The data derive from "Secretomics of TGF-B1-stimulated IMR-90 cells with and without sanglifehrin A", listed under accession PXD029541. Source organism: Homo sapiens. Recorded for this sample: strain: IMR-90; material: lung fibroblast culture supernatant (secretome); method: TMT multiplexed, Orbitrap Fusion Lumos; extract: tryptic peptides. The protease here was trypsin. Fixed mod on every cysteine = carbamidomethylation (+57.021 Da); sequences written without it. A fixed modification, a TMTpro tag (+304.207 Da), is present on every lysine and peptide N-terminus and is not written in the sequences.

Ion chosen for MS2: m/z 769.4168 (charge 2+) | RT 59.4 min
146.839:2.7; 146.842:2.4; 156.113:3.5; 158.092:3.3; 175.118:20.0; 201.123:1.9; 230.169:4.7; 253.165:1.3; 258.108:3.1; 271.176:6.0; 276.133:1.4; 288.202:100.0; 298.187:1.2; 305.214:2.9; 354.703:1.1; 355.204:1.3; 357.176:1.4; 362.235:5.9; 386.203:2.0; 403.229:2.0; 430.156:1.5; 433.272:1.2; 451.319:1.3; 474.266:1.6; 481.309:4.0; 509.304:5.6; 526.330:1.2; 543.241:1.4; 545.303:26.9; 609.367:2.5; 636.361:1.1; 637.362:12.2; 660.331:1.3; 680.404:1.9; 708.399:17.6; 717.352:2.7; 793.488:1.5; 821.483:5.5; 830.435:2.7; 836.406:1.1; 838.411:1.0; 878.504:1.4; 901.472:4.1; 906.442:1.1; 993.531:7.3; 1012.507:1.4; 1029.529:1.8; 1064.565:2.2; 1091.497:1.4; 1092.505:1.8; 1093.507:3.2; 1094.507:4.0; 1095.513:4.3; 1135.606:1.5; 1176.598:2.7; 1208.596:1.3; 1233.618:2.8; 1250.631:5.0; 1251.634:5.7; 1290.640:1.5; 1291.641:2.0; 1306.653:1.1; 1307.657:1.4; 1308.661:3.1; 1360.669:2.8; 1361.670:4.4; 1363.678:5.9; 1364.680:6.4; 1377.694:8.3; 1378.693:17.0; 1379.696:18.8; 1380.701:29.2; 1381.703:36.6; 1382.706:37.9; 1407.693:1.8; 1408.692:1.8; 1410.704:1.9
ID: GFQALGDAADIR
Chance of being right: 99%
Other candidates: n/a
Elemental formula: C61[13C]7H109N17[15N]2O21 | Monoisotopic mass: 1536.8221 Da | Bond coverage: 11 of 11 | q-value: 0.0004 | Protein's organism: Homo sapiens
Identified fragments: y1-NH3 158.09, y1 175.12, int DAA 258.11, y2-NH3 271.18, int FQ 276.13, y2 288.20, cleaved tag 305.21, int ALGD 357.18, b1 362.24, y3-NH3 386.20, y3 403.23, y4 474.27, a2 481.31, b2 509.30, y5 545.30, a3 609.37, b3 637.36, y6 660.33, a4 680.40, b4 708.40, y7 717.35, a5 793.49, b5 821.48, y8 830.44, b6 878.50, y9 901.47, b7 993.53, y10-NH3 1012.51, y10 1029.53, b8 1064.57, b9 1135.61, y11 1176.60, b10 1250.63, b10 iso1 1251.63